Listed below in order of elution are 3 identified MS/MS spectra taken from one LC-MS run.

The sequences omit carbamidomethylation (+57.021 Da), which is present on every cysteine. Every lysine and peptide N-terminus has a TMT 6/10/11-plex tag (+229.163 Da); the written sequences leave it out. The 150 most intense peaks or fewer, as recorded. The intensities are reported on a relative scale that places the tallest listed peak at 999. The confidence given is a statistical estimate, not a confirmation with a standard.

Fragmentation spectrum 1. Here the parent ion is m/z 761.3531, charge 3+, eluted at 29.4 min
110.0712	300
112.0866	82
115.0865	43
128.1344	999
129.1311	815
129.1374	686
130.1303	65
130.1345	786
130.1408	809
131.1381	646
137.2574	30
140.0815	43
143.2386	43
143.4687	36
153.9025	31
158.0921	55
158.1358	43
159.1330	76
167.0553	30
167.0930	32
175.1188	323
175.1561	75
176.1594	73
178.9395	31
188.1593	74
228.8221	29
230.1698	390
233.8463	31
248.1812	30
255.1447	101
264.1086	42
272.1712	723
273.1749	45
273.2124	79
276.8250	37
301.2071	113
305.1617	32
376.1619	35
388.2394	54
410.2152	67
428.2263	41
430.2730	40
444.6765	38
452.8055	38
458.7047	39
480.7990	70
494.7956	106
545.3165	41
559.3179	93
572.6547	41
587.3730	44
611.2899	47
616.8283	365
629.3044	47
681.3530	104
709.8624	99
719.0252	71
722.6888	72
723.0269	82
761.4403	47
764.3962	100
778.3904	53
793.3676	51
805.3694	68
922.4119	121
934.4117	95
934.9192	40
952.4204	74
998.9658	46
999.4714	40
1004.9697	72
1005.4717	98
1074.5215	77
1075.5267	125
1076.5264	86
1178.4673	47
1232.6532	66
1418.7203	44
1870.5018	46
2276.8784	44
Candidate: ASKNEEDEGHSNSS(ph)PR, strong, 90% or ASKNEEDEGHSNS(ph)SPR, very weak, 10%
Modified residues: phosphorylation on S14; Bond coverage: 11 of 15; Protein's organism: Homo sapiens
Interpreted peaks (best match): 175.1188 is y1, 272.1712 is y2, 301.2071 is b1, 388.2394 is b2, 430.2730 is b4(2+), 494.7956 is b5(2+), 559.3179 is b6(2+), 1232.6532 is b7, 616.8283 is b7(2+), 681.3530 is b8(2+), 1418.7203 is b9, 709.8624 is b9(2+), 778.3904 is b10(2+), 158.0921 is y1-17, 255.1447 is y2-17, 428.2263 is y4-98, 629.3044 is y6-98, 952.4204 is y9-98, 273.2124 is a1, 110.0712 is Imm-H, 112.0866 is Imm-R-17, 230.1698 is intact tag, 128.1344 is reporter, 129.1311 is reporter, 129.1374 is reporter, 130.1303 is reporter, 130.1345 is reporter, 130.1408 is reporter, 131.1381 is reporter, 273.1749 is y2 M+1

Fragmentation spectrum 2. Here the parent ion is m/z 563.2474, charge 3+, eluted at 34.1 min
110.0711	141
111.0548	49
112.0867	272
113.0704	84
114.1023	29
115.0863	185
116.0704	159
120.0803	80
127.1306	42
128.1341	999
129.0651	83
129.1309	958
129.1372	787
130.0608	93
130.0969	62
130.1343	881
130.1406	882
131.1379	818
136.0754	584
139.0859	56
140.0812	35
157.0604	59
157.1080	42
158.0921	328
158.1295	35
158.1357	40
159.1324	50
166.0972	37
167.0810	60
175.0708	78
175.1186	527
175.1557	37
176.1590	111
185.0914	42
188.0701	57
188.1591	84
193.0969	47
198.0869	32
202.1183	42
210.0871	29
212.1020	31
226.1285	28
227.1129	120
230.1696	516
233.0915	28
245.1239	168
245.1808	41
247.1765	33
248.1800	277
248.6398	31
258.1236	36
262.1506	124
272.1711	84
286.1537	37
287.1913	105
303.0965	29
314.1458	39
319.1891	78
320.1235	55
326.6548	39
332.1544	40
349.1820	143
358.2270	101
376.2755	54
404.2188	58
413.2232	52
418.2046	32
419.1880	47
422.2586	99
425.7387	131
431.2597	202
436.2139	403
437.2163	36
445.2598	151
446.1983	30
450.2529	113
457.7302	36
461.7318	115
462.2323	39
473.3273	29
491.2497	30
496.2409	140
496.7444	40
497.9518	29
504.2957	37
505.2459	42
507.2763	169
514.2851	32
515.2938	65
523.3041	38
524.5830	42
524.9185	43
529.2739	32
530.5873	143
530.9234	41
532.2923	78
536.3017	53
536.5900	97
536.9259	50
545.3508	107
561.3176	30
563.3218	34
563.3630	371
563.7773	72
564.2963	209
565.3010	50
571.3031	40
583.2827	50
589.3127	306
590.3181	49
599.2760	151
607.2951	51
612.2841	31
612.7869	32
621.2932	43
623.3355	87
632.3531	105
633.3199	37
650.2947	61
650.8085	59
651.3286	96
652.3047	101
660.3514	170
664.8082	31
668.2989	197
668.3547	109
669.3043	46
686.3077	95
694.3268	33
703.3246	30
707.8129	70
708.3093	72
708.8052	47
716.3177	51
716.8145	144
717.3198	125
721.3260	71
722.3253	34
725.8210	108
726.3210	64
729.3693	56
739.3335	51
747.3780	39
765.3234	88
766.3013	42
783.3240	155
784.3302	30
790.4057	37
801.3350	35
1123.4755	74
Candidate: GYGGSRDS(ph)YSSSR, very strong, 98%
Modified residues: phosphorylation on S8; Bond coverage: 11 of 12
Interpreted peaks: 175.1186 is y1, 262.1506 is y2, 349.1820 is y3, 436.2139 is y4, 599.2760 is y5, 287.1913 is b1, 450.2529 is b2, 507.2763 is b3, 651.3286 is b5, 404.2188 is b6(2+), 461.7318 is b7(2+), 157.1080 is y1-18, 158.0921 is y1-17, 245.1239 is y2-17, 332.1544 is y3-17, 418.2046 is y4-18, 419.1880 is y4-17, 668.2989 is y6-98, 783.3240 is y7-98, 633.3199 is b5-18, 790.4057 is b6-17, 496.2409 is b8-98(2+), 621.2932 is b10-98(2+), 664.8082 is b11-98(2+), 422.2586 is a2, 623.3355 is a5, 530.5873 is precursor-98(3+), 112.0867 is Imm-R-17, 136.0754 is Imm-Y, 230.1696 is intact tag, 127.1306 is reporter, 128.1341 is reporter, 129.1309 is reporter, 129.1372 is reporter, 130.1343 is reporter, 130.1406 is reporter, 131.1379 is reporter, 437.2163 is y4 M+1, 462.2323 is b7(2+) M+1, 496.7444 is b8-98(2+) M+1, 530.9234 is precursor-98(3+) M+1, 669.3043 is y6-98 M+1, 784.3302 is y7-98 M+1

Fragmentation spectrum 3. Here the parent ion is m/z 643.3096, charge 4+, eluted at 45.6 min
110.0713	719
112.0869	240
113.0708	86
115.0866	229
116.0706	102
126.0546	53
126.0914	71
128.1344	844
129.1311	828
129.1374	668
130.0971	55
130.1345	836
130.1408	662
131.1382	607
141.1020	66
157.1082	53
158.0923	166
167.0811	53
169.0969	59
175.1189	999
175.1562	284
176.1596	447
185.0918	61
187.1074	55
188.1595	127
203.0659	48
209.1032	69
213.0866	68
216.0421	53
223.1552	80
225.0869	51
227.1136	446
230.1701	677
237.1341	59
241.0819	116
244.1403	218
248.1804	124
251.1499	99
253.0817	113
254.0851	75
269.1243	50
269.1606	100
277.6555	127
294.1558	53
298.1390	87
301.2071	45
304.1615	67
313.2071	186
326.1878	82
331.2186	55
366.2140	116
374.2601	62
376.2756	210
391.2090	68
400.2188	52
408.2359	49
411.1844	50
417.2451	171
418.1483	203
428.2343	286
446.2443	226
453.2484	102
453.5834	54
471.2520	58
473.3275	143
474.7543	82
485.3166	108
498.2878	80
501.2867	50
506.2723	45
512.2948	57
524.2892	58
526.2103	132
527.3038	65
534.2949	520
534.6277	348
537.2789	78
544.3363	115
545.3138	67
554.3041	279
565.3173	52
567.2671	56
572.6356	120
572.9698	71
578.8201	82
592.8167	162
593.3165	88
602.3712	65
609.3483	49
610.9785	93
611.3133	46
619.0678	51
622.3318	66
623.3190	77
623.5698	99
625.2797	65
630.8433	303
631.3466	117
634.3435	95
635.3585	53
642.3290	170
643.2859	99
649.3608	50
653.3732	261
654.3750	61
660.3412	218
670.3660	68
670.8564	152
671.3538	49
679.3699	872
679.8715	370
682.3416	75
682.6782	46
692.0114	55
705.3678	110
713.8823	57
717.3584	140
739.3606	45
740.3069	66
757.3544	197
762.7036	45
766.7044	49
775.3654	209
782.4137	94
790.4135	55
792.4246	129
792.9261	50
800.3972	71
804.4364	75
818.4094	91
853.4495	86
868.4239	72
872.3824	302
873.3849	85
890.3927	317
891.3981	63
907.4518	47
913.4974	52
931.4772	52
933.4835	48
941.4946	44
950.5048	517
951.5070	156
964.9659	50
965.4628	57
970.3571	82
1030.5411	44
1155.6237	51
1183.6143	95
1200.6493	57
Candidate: TDVDDDS(ph)RPPGRPAEVHLER, strong, 95%
Modified residues: phosphorylation on S7; Bond coverage: 16 of 19; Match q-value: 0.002; Protein's organism: Homo sapiens
Interpreted peaks: 175.1189 is y1, 304.1615 is y2, 417.2451 is y3, 554.3041 is y4, 277.6555 is y4(2+), 653.3732 is y5, 782.4137 is y6, 853.4495 is y7, 950.5048 is y8, 630.8433 is y11(2+), 679.3699 is y12(2+), 453.2484 is y12(3+), 331.2186 is b1, 446.2443 is b2, 545.3138 is b3, 660.3412 is b4, 775.3654 is b5, 890.3927 is b6, 157.1082 is y1-18, 158.0923 is y1-17, 400.2188 is y3-17, 537.2789 is y4-17, 635.3585 is y5-18, 933.4835 is y8-17, 622.3318 is y11-17(2+), 670.3660 is y12-18(2+), 670.8564 is y12-17(2+), 428.2343 is b2-18, 527.3038 is b3-18, 757.3544 is b5-18, 872.3824 is b6-18, 141.1020 is internal PA-28, 169.0969 is internal PA, 223.1552 is internal HL-28, 237.1341 is internal VH, 251.1499 is internal HL, 298.1390 is internal PAE, 408.2359 is internal RPPG, 110.0713 is Imm-H, 112.0869 is Imm-R-17, 230.1701 is intact tag, 128.1344 is reporter, 129.1311 is reporter, 129.1374 is reporter, 130.1345 is reporter, 130.1408 is reporter, 131.1382 is reporter, 453.5834 is y12(3+) M+1, 631.3466 is y11(2+) M+1, 654.3750 is y5 M+1, 671.3538 is y12-17(2+) M+1, 679.8715 is y12(2+) M+1, 873.3849 is b6-18 M+1, 891.3981 is b6 M+1, 951.5070 is y8 M+1

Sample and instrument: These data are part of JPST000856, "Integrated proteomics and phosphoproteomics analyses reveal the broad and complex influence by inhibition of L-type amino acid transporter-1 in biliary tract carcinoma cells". Sample: Homo sapiens. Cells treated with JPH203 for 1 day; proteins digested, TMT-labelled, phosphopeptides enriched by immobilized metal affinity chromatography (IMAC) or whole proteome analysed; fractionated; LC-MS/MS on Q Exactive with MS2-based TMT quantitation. The sample: strain: KKU-213; material: biliary tract cancer cells; extract: IMAC phosphopeptide enrichment. Digested with trypsin. The mass spectrometer used for acquisition was Q Exactive.